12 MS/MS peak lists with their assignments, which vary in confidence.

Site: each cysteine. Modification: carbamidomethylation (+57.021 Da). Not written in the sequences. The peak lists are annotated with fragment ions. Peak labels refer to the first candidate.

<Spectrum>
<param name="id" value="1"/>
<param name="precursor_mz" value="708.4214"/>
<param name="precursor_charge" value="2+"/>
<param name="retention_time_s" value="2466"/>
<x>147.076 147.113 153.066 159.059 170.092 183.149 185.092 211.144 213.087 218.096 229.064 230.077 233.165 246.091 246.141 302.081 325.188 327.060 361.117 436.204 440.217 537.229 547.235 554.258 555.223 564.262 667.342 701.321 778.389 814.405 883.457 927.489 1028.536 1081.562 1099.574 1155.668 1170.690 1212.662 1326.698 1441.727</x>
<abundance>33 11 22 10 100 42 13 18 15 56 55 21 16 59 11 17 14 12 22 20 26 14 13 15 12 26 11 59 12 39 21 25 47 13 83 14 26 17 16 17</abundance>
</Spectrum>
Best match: unidentified

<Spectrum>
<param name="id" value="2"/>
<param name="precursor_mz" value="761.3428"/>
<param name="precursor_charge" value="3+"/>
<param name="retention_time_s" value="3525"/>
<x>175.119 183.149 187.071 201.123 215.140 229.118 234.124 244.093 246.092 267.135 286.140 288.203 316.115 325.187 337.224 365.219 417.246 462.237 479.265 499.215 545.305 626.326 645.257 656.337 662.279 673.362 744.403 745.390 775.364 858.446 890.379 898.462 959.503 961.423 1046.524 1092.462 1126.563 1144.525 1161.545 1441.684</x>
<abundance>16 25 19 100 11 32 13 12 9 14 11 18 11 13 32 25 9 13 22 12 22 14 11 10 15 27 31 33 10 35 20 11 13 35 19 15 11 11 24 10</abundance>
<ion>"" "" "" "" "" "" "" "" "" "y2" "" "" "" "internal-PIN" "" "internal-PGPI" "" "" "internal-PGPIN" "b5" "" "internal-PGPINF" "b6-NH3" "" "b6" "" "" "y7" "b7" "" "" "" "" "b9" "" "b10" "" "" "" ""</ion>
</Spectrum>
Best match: NPTDAYLDAMMNEAPGPINFT, probability 90%
Protein's organism: Homo sapiens

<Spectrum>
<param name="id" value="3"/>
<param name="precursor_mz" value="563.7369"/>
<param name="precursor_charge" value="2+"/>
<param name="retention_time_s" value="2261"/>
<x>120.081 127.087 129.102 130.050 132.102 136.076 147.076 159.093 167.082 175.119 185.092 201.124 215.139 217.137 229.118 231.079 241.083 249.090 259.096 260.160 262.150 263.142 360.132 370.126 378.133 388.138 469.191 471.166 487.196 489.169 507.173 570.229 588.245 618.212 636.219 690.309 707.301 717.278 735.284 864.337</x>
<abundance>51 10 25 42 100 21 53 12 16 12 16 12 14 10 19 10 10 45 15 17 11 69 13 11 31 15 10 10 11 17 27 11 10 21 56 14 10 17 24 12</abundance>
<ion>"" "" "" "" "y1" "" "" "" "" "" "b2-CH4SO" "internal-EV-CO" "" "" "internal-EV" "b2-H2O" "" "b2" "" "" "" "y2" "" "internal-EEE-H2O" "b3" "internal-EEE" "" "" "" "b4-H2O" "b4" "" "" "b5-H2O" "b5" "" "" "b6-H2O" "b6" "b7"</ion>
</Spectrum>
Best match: M(ox)TEEEVEML, probability 99%
Protein's organism: Homo sapiens

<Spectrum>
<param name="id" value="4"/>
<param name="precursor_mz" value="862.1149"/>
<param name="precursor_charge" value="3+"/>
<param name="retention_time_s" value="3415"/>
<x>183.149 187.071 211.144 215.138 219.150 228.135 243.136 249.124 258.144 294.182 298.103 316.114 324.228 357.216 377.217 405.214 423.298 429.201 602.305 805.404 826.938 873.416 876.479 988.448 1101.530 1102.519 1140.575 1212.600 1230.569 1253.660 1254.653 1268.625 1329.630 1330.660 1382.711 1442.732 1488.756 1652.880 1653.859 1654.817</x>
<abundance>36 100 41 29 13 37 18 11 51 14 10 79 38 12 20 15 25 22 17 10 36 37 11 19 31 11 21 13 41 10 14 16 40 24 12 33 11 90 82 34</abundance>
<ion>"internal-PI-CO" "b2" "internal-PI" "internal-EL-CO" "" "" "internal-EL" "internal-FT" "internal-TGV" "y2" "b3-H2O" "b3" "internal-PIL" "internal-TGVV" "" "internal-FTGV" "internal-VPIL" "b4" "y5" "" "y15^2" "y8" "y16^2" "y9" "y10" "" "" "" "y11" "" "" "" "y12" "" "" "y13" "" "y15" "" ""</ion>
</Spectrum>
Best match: GEELFTGVVPILVELDGDVNGHKF, probability 99%
Protein's organism: Aequorea victoria

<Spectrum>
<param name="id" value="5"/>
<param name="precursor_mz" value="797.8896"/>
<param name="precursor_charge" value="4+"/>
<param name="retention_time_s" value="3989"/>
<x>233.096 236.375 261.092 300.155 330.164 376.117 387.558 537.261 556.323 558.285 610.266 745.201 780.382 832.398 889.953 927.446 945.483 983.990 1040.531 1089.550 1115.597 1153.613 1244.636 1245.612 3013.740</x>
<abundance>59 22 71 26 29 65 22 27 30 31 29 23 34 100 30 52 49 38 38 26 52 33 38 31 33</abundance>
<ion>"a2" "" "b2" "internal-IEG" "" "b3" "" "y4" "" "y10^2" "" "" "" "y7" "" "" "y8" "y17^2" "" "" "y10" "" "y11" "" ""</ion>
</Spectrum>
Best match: MEDLQDMFIVHTIEEIEGLISAHDQFK, probability 90%
Protein's organism: Homo sapiens

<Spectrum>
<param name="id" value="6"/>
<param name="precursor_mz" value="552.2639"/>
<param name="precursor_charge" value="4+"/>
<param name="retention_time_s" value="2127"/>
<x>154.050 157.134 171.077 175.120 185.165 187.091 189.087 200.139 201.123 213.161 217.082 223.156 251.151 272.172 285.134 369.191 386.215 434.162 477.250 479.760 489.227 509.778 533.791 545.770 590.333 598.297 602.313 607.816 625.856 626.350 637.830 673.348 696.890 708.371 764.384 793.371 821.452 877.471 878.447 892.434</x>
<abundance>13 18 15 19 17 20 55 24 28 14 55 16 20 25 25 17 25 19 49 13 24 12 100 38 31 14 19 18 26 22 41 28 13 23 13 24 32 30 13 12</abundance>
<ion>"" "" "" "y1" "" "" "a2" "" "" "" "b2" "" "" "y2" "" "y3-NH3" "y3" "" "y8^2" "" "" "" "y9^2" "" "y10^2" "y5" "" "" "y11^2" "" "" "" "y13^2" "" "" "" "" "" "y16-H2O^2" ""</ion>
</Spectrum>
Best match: SESEVEEAAAIIAQRPDNPR plus an aluminium ion in place of three protons (+23.958 Da), site not determined, probability 90%
Protein's organism: Homo sapiens

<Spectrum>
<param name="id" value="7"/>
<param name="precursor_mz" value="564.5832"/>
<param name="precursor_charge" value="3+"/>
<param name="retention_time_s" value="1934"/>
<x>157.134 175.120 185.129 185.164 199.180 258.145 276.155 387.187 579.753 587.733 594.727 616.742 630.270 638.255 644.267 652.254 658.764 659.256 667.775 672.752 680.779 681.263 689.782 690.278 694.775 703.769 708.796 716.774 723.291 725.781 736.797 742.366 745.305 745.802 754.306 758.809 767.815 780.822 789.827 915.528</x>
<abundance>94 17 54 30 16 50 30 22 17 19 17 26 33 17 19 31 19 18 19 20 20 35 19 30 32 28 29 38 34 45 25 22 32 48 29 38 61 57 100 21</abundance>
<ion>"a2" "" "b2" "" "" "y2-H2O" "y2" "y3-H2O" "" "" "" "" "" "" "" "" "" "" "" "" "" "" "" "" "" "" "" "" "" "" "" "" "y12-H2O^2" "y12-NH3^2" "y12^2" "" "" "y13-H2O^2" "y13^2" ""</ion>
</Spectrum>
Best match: IAEFTTNLTEEEEK with a calcium ion in place of two protons (+37.947 Da); the site is not settled, probability 25%

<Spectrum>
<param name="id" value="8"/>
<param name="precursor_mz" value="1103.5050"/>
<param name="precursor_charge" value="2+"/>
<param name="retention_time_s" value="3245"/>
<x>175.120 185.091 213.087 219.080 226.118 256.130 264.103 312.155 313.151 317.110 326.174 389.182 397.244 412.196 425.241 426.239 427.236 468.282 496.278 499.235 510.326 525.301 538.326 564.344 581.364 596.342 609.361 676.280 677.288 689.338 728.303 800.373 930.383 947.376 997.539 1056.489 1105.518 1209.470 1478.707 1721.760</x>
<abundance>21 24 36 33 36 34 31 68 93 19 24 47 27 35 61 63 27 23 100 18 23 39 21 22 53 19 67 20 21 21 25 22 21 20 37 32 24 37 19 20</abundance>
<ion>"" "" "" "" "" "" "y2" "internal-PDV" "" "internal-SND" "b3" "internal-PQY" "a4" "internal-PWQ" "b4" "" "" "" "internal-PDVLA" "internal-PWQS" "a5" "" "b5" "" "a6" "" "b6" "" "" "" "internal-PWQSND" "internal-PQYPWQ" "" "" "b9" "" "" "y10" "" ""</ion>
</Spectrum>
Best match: LPDVLAPQYPWQSNDMSMN, probability 90%
Protein's organism: Homo sapiens

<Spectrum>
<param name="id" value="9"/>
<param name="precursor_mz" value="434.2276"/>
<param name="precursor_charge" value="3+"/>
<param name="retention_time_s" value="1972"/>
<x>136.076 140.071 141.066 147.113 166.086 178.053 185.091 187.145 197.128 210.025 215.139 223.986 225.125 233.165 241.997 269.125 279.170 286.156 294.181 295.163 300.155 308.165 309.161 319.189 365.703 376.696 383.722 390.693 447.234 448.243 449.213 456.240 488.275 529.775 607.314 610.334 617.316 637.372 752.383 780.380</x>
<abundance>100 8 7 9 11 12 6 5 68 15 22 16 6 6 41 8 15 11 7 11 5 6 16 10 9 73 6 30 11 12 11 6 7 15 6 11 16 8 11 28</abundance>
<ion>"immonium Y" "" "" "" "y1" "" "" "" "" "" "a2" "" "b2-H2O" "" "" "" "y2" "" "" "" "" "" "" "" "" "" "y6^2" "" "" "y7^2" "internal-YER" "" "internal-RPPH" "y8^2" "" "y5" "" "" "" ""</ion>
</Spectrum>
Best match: ELYERPPHLF, probability 95%
Protein's organism: Homo sapiens

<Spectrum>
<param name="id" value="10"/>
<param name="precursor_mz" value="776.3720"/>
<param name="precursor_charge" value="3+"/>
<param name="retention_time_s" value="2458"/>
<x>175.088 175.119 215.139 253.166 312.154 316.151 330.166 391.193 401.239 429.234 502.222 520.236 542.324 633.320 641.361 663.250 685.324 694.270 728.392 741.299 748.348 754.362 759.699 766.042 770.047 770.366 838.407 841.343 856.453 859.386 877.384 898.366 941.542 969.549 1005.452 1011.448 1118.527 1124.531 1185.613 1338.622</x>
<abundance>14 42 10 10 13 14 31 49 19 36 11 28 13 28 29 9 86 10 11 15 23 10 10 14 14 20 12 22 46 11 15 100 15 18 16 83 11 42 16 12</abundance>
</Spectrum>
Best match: none found

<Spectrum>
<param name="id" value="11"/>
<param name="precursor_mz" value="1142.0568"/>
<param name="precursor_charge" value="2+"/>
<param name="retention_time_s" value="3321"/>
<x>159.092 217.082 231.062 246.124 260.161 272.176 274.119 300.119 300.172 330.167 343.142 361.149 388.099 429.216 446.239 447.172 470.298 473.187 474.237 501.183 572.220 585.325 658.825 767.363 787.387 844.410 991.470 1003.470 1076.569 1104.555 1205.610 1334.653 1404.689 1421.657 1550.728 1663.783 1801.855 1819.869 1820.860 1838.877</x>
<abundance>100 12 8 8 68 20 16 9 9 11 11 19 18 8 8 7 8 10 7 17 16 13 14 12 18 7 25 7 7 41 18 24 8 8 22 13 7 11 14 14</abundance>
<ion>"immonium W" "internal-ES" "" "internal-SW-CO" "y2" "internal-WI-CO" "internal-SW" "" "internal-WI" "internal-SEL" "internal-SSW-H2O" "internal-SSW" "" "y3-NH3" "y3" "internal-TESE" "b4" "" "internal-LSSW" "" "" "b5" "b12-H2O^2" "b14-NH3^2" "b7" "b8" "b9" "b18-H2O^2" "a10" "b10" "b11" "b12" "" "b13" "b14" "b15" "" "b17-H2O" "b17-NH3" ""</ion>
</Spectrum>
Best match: KIDLDSDGFLTESELSSWIQ, probability 99%
Protein's organism: Homo sapiens

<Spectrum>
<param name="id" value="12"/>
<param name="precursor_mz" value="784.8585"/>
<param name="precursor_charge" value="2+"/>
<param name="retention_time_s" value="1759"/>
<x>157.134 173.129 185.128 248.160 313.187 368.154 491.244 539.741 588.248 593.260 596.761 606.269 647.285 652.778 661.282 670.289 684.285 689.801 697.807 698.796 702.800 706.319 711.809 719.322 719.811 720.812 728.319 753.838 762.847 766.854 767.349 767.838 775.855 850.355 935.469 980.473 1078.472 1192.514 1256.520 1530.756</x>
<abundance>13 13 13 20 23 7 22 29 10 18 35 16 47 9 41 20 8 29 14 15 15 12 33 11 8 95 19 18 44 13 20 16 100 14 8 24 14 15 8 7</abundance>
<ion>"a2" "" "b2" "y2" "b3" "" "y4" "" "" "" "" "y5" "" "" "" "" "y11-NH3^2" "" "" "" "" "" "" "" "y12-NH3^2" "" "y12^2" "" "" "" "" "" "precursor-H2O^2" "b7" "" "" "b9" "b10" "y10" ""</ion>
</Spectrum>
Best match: IAQLEEQLDNETK and a calcium ion in place of two protons (+37.947 Da), position not fixed by the fragments, probability 90%
Protein's organism: Homo sapiens

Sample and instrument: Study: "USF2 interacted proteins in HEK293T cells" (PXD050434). Species: Homo sapiens. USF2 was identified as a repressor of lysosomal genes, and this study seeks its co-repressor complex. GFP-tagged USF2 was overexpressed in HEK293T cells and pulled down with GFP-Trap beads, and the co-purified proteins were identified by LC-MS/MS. Sample details: strain: HEK293T; material: cells; genotype: overexpression of GFP-USF2; treatment: GFP-Trap pull-down (bait GFP-USF2); extract: GFP-Trap eluate. The digestion used trypsin. Fragmentation by HCD; spectra measured on Orbitrap Exploris 240.